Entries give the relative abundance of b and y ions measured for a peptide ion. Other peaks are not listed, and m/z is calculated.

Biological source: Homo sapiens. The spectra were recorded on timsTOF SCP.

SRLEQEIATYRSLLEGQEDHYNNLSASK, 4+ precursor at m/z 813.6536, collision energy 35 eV
pico m/z 234.145, int. 452 [y2]
pico m/z 305.182, int. 399 [y3]
pico m/z 392.214, int. 584 [y4]
pico m/z 464.248, int. 494 [b8++]
pico m/z 505.298, int. 313 [y5]
pico m/z 639.291, int. 457 [y11++]
pico m/z 703.321, int. 468 [y12++]
pico m/z 717.870, int. 558 [b12++]
pico m/z 731.831, int. 372 [y13++]
pico m/z 733.384, int. 308 [y7]
pico m/z 774.412, int. 999 [b13++]
pico m/z 896.447, int. 165 [y8]
pico m/z 909.437, int. 452 [y16++]
pico m/z 988.016, int. 223 [b17++]
pico m/z 1110.051, int. 600 [b19++]
pico m/z 1148.533, int. 324 [y10]

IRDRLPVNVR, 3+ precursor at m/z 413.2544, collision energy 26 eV
pico m/z 271.164, int. 917 [b4++]
pico m/z 385.219, int. 647 [b3]
pico m/z 388.230, int. 909 [y3]
pico m/z 427.272, int. 975 [y7++]
pico m/z 482.788, int. 843 [b8++]
pico m/z 484.785, int. 999 [y8++]
pico m/z 487.299, int. 852 [y4]
pico m/z 532.322, int. 827 [b9++]
pico m/z 584.352, int. 991 [y5]
pico m/z 697.436, int. 606 [y6]

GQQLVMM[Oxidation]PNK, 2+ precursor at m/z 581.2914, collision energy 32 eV
pico m/z 314.146, int. 999 [b3]
pico m/z 358.208, int. 579 [y3]
pico m/z 505.244, int. 308 [y4]
pico m/z 526.298, int. 524 [b5]
pico m/z 636.284, int. 302 [y5]
pico m/z 735.353, int. 432 [y6]
pico m/z 848.437, int. 549 [y7]
pico m/z 976.495, int. 395 [y8]

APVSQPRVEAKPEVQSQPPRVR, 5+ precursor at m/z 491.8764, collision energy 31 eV
pico m/z 420.246, int. 900 [y7++]
pico m/z 483.256, int. 134 [b5]
pico m/z 484.275, int. 999 [y8++]
pico m/z 527.341, int. 488 [y4]
pico m/z 598.331, int. 447 [y10++]
pico m/z 624.394, int. 668 [y5]
pico m/z 646.857, int. 488 [y11++]
pico m/z 839.485, int. 424 [y7]
pico m/z 967.543, int. 337 [y8]

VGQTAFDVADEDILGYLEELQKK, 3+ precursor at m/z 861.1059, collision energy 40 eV
pico m/z 275.208, int. 625 [y2]
pico m/z 285.156, int. 999 [b3]
pico m/z 386.203, int. 522 [b4]
pico m/z 457.241, int. 528 [b5]
pico m/z 604.309, int. 354 [b6]
pico m/z 645.393, int. 284 [y5]
pico m/z 719.336, int. 174 [b7]
pico m/z 774.436, int. 496 [y6]
pico m/z 818.404, int. 135 [b8]
pico m/z 846.938, int. 664 [y14++]
pico m/z 882.457, int. 870 [y15++]
pico m/z 887.520, int. 329 [y7]
pico m/z 889.441, int. 367 [b9]
pico m/z 931.991, int. 335 [y16++]
pico m/z 989.504, int. 638 [y17++]
pico m/z 1050.583, int. 767 [y8]
pico m/z 1063.039, int. 831 [y18++]
pico m/z 1098.557, int. 754 [y19++]
pico m/z 1149.081, int. 606 [y20++]
pico m/z 1220.688, int. 380 [y10]

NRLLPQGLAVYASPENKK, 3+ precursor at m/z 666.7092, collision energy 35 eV
pico m/z 275.208, int. 450 [y2]
pico m/z 384.235, int. 319 [b3]
pico m/z 387.211, int. 703 [y7++]
pico m/z 389.251, int. 286 [y3]
pico m/z 390.230, int. 966 [b7++]
pico m/z 446.772, int. 999 [b8++]
pico m/z 468.743, int. 619 [y8++]
pico m/z 482.290, int. 516 [b9++]
pico m/z 497.319, int. 431 [b4]
pico m/z 518.277, int. 511 [y9++]
pico m/z 531.825, int. 666 [b10++]
pico m/z 553.796, int. 478 [y10++]
pico m/z 613.356, int. 628 [b11++]
pico m/z 615.346, int. 769 [y5]
pico m/z 692.391, int. 460 [b13++]
pico m/z 702.378, int. 488 [y6]
pico m/z 722.431, int. 239 [b6]
pico m/z 751.404, int. 591 [y14++]
pico m/z 773.415, int. 389 [y7]
pico m/z 779.452, int. 703 [b7]
pico m/z 862.460, int. 431 [b16++]
pico m/z 892.536, int. 511 [b8]
pico m/z 936.479, int. 225 [y8]
pico m/z 963.573, int. 249 [b9]
pico m/z 1035.547, int. 192 [y9]
pico m/z 1062.642, int. 403 [b10]
pico m/z 1106.584, int. 244 [y10]

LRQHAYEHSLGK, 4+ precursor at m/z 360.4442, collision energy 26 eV
pico m/z 268.159, int. 513 [b4++]
pico m/z 270.192, int. 816 [b2]
pico m/z 303.677, int. 654 [b5++]
pico m/z 317.218, int. 209 [y3]
pico m/z 385.209, int. 669 [b6++]
pico m/z 398.251, int. 460 [b3]
pico m/z 404.250, int. 528 [y4]
pico m/z 449.730, int. 800 [b7++]
pico m/z 452.730, int. 559 [y8++]
pico m/z 518.260, int. 664 [b8++]
pico m/z 521.259, int. 267 [y9++]
pico m/z 535.310, int. 879 [b4]
pico m/z 541.309, int. 282 [y5]
pico m/z 606.347, int. 999 [b5]
pico m/z 670.352, int. 455 [y6]
pico m/z 769.410, int. 309 [b6]
pico m/z 833.415, int. 125 [y7]
pico m/z 898.453, int. 994 [b7]

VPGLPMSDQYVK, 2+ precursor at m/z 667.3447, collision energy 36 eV
pico m/z 254.150, int. 700 [b3]
pico m/z 367.234, int. 913 [b4]
pico m/z 409.245, int. 841 [y3]
pico m/z 537.303, int. 810 [y4]
pico m/z 595.327, int. 779 [b6]
pico m/z 652.330, int. 716 [y5]
pico m/z 739.362, int. 936 [y6]
pico m/z 797.386, int. 732 [b8]
pico m/z 870.403, int. 425 [y7]
pico m/z 967.455, int. 983 [y8]
pico m/z 1088.508, int. 708 [b10]
pico m/z 1137.561, int. 464 [y10]
pico m/z 1234.614, int. 999 [y11]

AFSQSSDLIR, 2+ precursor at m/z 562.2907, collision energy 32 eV
pico m/z 306.145, int. 500 [b3]
pico m/z 401.287, int. 504 [y3]
pico m/z 516.314, int. 449 [y4]
pico m/z 521.235, int. 296 [b5]
pico m/z 603.346, int. 476 [y5]
pico m/z 690.378, int. 999 [y6]
pico m/z 818.437, int. 328 [y7]
pico m/z 836.378, int. 236 [b8]
pico m/z 905.469, int. 652 [y8]
pico m/z 1052.537, int. 231 [y9]

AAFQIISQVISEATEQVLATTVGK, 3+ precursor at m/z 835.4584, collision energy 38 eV
pico m/z 418.208, int. 389 [b4]
pico m/z 505.298, int. 458 [y5]
pico m/z 523.298, int. 427 [y10++]
pico m/z 531.293, int. 435 [b5]
pico m/z 644.377, int. 999 [b6]
pico m/z 689.419, int. 557 [y7]
pico m/z 958.536, int. 221 [b9]
pico m/z 1071.620, int. 618 [b10]
pico m/z 1146.636, int. 496 [y11]

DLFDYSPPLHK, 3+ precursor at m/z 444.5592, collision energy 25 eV
pico m/z 284.172, int. 283 [y2]
pico m/z 296.184, int. 796 [y5++]
pico m/z 339.700, int. 630 [y6++]
pico m/z 376.187, int. 443 [b3]
pico m/z 397.256, int. 625 [y3]
pico m/z 478.745, int. 871 [y8++]
pico m/z 491.214, int. 326 [b4]
pico m/z 494.309, int. 572 [y4]
pico m/z 552.280, int. 502 [y9++]
pico m/z 591.361, int. 999 [y5]
pico m/z 654.277, int. 406 [b5]
pico m/z 678.393, int. 780 [y6]
pico m/z 841.457, int. 379 [y7]
pico m/z 956.484, int. 214 [y8]

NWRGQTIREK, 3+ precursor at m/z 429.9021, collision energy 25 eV
pico m/z 432.257, int. 389 [y3]
pico m/z 494.288, int. 594 [y8++]
pico m/z 514.252, int. 416 [b4]
pico m/z 545.341, int. 297 [y4]
pico m/z 571.297, int. 470 [b9++]
pico m/z 587.328, int. 999 [y9++]
pico m/z 642.311, int. 335 [b5]
pico m/z 646.388, int. 513 [y5]
pico m/z 831.468, int. 135 [y7]